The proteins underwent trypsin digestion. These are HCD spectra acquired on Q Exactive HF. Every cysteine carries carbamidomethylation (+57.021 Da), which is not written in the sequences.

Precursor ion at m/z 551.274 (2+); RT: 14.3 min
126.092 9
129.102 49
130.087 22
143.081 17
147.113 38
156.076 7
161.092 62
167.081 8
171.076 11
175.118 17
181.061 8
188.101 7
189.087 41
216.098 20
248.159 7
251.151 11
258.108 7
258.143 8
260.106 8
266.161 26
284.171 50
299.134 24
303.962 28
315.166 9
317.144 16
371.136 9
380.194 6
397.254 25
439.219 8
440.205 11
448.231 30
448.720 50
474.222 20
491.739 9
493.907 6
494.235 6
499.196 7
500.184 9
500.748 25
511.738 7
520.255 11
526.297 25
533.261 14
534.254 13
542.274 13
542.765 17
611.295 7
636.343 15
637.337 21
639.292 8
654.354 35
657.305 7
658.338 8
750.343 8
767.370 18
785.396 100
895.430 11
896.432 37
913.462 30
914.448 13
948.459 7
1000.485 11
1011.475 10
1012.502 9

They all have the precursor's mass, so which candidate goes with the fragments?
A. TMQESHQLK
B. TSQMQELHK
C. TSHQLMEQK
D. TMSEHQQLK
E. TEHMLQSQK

B: TSQMQELHK. Count the b and y ions that match: 3 for A, 11 for B, 5 for C, 3 for D and 4 for E.

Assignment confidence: 0.99
Interpreted peaks:
147.113	y1
284.171	y2
397.254	y3
526.297	y4
654.354	y5
785.396	y6
913.462	y7
1000.485	y8
500.748	y8(2+)
189.087	b2
317.144	b3
129.102	y1-H2O
130.087	y1-NH3
266.161	y2-H2O
636.343	y5-H2O
896.432	y7-NH3
448.720	y7-NH3(2+)
491.739	y8-H2O(2+)
171.076	b2-H2O
299.134	b3-H2O
161.092	a2
188.101	internal SQ-CO
216.098	internal SQ
251.151	internal LH
258.108	internal QE
260.106	internal QM
380.194	internal ELH